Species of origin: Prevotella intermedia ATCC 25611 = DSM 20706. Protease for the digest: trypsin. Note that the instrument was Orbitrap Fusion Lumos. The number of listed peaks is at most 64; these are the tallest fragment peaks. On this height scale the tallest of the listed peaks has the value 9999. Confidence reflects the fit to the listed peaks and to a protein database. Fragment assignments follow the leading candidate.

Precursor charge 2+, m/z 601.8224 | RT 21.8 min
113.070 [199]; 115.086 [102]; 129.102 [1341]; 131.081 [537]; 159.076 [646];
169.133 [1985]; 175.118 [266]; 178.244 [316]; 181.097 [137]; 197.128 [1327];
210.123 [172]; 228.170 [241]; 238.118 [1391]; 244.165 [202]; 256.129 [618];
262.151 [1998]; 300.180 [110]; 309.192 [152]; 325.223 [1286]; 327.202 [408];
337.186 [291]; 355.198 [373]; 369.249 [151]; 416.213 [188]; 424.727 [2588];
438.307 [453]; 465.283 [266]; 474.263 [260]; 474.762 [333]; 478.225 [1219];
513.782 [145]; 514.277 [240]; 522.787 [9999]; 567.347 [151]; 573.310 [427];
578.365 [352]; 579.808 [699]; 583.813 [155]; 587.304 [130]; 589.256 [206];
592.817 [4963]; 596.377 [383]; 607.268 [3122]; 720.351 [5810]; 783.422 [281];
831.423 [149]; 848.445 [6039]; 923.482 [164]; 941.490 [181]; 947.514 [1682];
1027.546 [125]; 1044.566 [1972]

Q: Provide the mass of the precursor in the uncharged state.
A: By the relation M = (m/z − 1.00728) × 2, M is 1201.630 Da.

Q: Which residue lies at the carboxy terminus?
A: R (arginine).

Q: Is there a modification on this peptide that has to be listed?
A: No, none.

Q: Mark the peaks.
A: y1 +R (175.118); y2 +S (262.151); y4 +SE (478.225); y5 +E (607.268); y6 +I (720.351); y7 +K (848.445); y7^2 (424.727); y8 +V (947.514); y8^2 (474.263); y9 +P (1044.566); y9^2 (522.787); y10^2 +T (573.310); b2 +GT (159.076); b3 +P (256.129); b4 +V (355.198); b6 +KI (596.377); b9 +ESE (941.490); y5-H2O (589.256); y7-NH3 (831.423); y7-NH3^2 (416.213); y9-NH3 (1027.546); y9-H2O^2 (513.782); y9-NH3^2 (514.277); b3-H2O (238.118); b4-H2O (337.186); b5-H2O (465.283); b6-H2O (578.365); b9-H2O (923.482); a2 (131.081); a4 (327.202); precursor-H2O^2 (592.817); int PV-CO (169.133); int PV (197.128); int VK (228.170); int PVK (325.223); int PVKI (438.307); int PVKIE (567.347)

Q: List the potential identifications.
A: {"GTPVKIESESR": "99%"}

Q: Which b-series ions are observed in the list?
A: b2, b3, b4, b6 and b9.

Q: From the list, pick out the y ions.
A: y1, y2, y4, y5, y6, y7, y8, y9 and y10.

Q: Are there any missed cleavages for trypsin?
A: 1 missed, following K5.